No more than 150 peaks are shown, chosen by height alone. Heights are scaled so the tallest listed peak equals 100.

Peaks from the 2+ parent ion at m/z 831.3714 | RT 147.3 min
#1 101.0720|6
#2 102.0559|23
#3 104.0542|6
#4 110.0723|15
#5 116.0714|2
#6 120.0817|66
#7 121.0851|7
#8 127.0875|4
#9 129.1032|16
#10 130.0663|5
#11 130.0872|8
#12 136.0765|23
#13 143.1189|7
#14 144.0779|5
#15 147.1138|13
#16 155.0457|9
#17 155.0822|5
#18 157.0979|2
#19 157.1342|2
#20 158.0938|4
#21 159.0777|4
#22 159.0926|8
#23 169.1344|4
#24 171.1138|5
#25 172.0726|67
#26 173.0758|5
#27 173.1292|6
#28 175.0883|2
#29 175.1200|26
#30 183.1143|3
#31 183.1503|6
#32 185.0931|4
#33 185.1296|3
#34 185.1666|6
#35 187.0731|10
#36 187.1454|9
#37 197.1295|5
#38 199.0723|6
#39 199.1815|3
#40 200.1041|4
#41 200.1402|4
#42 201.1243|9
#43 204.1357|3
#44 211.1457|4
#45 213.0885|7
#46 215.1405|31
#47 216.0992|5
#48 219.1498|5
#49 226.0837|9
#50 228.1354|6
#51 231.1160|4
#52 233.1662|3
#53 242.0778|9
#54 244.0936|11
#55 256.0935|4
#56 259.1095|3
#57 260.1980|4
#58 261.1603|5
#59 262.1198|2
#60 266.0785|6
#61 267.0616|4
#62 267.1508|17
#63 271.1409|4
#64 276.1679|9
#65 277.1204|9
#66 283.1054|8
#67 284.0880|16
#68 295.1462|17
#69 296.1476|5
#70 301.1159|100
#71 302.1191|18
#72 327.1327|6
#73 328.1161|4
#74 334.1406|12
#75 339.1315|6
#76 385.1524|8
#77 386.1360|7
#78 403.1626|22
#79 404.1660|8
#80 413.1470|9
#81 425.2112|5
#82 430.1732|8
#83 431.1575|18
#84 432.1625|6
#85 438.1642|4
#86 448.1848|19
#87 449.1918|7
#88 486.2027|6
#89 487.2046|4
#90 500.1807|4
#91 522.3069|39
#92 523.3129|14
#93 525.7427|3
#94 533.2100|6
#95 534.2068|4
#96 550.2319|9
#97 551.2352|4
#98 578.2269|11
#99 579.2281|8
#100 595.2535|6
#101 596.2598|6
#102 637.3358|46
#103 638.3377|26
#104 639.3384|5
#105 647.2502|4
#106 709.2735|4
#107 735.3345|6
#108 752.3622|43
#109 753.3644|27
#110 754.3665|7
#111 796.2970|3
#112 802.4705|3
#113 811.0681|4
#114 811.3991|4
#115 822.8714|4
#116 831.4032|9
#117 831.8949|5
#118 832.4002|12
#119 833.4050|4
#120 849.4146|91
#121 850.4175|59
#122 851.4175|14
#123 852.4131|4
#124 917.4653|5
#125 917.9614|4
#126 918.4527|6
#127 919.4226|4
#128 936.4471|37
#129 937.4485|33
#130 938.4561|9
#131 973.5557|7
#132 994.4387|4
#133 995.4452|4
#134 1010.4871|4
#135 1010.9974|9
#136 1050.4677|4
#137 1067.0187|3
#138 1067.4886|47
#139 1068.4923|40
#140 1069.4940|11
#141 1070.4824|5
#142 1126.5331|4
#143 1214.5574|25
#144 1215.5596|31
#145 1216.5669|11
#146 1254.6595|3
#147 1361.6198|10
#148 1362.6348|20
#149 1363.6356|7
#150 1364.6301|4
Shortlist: {"NGEFFMSPN(deam)DFVTR": 0.99}
Modifications: deamidation on N9 | Precursor error: +5.5 ppm | Matched intensity: 69% | Backbone bonds with an ion: 11 of 13 | Source protein: Electrogenic aspartate/glutamate antiporter SLC25A13, mitochondrial (SLC25A13, Q9UJS0) | Position in protein: 30-43 | Species: Homo sapiens | Observed mass: 1660.728 Da
Ion assignments: Imm-E (102.0559) | Imm-M (104.0542) | Imm-F (120.0817) | Imm-F 13C (121.0851) | a2 (144.0779) | b2-NH3 (155.0457) | SP-CO internal (157.0979) | y1-NH3 (158.0938) | GE-CO internal (159.0777) | b2 (172.0726) | b2 13C (173.0758) | VT-CO internal (173.1292) | y1 (175.1200) | VT-H2O internal (183.1143) | SP internal (185.0931) | GE internal (187.0731) | VT internal (201.1243) | PN(deam) internal (213.0885) | EF-H2O internal (259.1095) | FF-CO internal (267.1508) | y2 (276.1679) | EF internal (277.1204) | b3-H2O (283.1054) | b3-NH3 (284.0880) | FF internal (295.1462) | FF internal 13C (296.1476) | b3 (301.1159) | b3 13C (302.1191) | PN(deam)D internal (328.1161) | GEF internal (334.1406) | y7(2+) (425.2112) | b4-H2O (430.1732) | b4-NH3 (431.1575) | b4-NH3 13C (432.1625) | b4 (448.1848) | b4 13C (449.1918) | y4 (522.3069) | y4 13C (523.3129) | b5-NH3 (578.2269) | b5-NH3 13C (579.2281) | b5 (595.2535) | y5 (637.3358) | y5 13C (638.3377) | y5 13C2 (639.3384) | b6-NH3 (709.2735) | y6-NH3 (735.3345) | y6 (752.3622) | y6 13C (753.3644) | y6 13C2 (754.3665) | b7-NH3 (796.2970) | y7 (849.4146) | y7 13C (850.4175) | y7 13C2 (851.4175) | y7 13C3 (852.4131) | y8-NH3 (919.4226) | y8 (936.4471) | y8 13C (937.4485) | y8 13C2 (938.4561) | y9-NH3 (1050.4677) | y9 (1067.4886) | y9 13C (1068.4923) | y9 13C2 (1069.4940) | y10 (1214.5574) | y10 13C (1215.5596) | y10 13C2 (1216.5669) | y11 (1361.6198)

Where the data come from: Taxon: Homo sapiens. enzyme=trypsin. The spectra were recorded with HCD fragmentation.